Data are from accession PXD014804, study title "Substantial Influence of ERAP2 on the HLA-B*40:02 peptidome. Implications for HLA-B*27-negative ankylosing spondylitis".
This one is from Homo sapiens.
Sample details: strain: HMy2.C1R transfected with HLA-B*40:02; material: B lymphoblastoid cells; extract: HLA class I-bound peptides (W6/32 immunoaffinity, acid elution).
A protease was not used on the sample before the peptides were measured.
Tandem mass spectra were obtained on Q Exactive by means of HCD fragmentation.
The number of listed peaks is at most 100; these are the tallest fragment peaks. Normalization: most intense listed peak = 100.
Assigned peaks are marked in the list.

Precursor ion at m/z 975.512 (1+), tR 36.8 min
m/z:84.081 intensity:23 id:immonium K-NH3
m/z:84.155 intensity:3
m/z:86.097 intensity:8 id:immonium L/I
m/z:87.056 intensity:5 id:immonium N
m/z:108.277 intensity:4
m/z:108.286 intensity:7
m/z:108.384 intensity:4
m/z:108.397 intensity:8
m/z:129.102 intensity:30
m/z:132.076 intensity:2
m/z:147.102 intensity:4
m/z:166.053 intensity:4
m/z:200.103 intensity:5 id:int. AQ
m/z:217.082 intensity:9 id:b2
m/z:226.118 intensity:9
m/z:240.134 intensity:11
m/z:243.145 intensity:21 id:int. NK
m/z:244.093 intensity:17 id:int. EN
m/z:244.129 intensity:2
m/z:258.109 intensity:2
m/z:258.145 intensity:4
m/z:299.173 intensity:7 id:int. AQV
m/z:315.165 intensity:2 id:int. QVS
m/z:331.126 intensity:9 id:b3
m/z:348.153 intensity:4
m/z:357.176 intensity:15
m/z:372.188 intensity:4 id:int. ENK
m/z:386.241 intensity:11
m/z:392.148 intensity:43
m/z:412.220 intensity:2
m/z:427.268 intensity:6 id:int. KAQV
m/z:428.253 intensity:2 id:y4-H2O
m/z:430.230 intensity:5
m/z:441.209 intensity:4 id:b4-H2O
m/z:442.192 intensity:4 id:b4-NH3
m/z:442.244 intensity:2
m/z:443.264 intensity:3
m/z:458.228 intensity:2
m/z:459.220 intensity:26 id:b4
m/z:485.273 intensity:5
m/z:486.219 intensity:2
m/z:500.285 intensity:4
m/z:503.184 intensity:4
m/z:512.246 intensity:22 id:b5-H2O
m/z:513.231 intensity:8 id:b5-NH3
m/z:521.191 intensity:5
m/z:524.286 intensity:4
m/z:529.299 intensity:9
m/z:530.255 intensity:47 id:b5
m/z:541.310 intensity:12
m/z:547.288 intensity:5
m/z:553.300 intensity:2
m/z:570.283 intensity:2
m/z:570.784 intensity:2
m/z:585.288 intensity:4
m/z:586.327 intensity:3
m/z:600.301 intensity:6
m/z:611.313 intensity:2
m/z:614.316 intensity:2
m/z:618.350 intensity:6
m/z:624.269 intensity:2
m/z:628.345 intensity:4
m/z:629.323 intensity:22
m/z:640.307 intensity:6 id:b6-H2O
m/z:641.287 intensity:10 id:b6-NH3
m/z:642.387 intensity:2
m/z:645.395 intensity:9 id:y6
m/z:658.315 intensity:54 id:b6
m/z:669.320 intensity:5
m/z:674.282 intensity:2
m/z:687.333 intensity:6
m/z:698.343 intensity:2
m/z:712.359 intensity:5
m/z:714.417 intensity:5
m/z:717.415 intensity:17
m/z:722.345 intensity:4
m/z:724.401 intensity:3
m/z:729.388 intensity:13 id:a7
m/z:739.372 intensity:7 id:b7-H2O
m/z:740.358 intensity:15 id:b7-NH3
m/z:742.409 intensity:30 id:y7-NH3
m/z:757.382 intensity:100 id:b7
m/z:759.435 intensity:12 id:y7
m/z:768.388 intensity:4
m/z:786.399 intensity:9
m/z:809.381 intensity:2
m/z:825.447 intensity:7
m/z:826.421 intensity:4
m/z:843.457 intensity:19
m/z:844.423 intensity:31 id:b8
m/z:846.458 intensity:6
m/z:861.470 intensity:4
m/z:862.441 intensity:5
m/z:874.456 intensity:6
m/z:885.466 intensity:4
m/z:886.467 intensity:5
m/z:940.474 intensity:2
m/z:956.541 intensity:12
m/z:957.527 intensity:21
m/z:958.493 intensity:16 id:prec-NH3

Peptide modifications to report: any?
Negative.

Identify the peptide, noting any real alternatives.
  SENKAQVSL [0.99]
Further peaks fit a co-eluting peptide: KEKGGELTL/1 at m/z 974.55, with 258.145 [b2]; 386.241 [b3]; 443.264 [b4]; 500.285 [b5]; 629.323 [b6]; 717.415 [y7]; 843.457 [b8]; 846.458 [y8]